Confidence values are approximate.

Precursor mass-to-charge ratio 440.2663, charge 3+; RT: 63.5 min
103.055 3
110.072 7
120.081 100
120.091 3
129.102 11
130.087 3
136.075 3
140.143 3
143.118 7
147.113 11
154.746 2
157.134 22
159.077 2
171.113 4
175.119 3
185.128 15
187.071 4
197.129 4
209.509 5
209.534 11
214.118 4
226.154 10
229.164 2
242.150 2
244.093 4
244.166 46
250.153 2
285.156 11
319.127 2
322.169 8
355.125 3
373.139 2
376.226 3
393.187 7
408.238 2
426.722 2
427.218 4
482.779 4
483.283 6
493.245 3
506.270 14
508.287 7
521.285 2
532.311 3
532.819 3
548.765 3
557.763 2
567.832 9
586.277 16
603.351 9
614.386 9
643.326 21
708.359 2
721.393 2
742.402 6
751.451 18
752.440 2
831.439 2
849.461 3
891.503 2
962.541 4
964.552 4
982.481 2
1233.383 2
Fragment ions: 147.113 [y(1) +K], 244.166 [y(2) +P], 614.386 [y(6)], 751.451 [y(7) +H], 376.226 [y(7) 2+], 964.552 [y(9) +NV], 482.779 [y(9) 2+], 532.311 [y(10) 2+ +V], 567.832 [y(11) 2+ +A], 603.351 [y(12) 2+ +A], 185.128 [b(2) +IA], 849.461 [b(9)], 962.541 [b(10) +L], 129.102 [y(1)-H2O], 130.087 [y(1)-NH3], 226.154 [y(2)-H2O], 831.439 [b(9)-H2O], 157.134 [a(2)], 242.150 [internal AAV], 285.156 [internal AVN], 110.072 [H immonium]
Candidate peptides: {"IAAVNVHGSLLPK": 0.99}
Monoisotopic mass: 1317.7769 Da
Precursor mass error: +0.2 ppm
Matched intensity: 42%
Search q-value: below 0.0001
Measured neutral mass: 1317.777 Da
Stretches of unproven order: N5-V6, G8-S9

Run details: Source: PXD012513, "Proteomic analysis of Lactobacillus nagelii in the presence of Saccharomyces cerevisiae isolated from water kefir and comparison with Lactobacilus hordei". Recorded for this sample: organism: Liquorilactobacillus hordei; strain: TMW 1.1822; material: whole culture cells; treatment: none (single culture); time: 10 hour; medium: water kefir medium. Protease used: trypsin. Instrument: Q Exactive HF, HCD.